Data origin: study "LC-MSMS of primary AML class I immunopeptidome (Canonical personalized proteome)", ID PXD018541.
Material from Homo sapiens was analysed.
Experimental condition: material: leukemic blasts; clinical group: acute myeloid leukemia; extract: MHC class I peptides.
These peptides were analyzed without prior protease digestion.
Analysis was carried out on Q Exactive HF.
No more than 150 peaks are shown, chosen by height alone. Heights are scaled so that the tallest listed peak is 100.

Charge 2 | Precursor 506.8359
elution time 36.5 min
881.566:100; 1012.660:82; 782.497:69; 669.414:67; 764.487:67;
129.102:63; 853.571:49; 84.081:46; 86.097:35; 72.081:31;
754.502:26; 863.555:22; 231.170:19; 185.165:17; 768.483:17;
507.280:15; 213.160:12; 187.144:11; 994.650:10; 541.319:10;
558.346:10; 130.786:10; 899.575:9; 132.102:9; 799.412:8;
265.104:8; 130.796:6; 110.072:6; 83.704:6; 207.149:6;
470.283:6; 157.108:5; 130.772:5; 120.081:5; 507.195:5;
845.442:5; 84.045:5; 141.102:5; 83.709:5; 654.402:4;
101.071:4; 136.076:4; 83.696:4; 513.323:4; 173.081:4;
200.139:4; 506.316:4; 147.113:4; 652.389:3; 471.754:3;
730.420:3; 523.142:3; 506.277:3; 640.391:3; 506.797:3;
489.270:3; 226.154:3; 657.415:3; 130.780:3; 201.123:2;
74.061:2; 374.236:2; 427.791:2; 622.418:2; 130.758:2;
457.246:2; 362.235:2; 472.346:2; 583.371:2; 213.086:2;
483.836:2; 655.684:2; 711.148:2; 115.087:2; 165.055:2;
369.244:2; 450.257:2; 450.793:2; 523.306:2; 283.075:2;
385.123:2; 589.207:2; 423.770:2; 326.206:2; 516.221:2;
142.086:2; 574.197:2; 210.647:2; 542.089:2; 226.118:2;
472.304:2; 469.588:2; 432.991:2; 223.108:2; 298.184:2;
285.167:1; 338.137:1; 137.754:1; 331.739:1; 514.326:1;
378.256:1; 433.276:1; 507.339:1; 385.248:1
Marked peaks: y1 +I (132.102) | y2 +V (231.170) | y4 +KL (472.346) | b2 +RQ (285.167) | b4 +GK (470.283) | b5 +A (541.319) | b6 +K (669.414) | b7 +L (782.497) | b8 +V (881.566) | y2-H2O (213.160) | b5-H2O (523.306) | b6-NH3 (652.389) | b6-H2O^2 (326.206) | b7-H2O (764.487) | b8-H2O (863.555) | a5 (513.323) | a7 (754.502) | a8 (853.571) | precursor (1012.660) | internal-KA (200.139) | imm(V) (72.081) | imm(Q-NH3) (84.045) | imm(K-NH3) (84.081) | imm(L/I) (86.097) | imm(Q) (101.071) | a5+i (514.326)
Likeliest peptide: RQGKAKLVI (prob. 0.99)
Formula: C45H85N15O11
Calculated monoisotopic mass: 1011.6553 Da
Precursor error: +1.9 ppm
Bonds covered: 6 of 8
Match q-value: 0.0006
Protein: Large ribosomal subunit protein eL30 (RPL30, P62888)
Taxon: Homo sapiens
Residues the ladder does not order: R1-Q2, G3-K4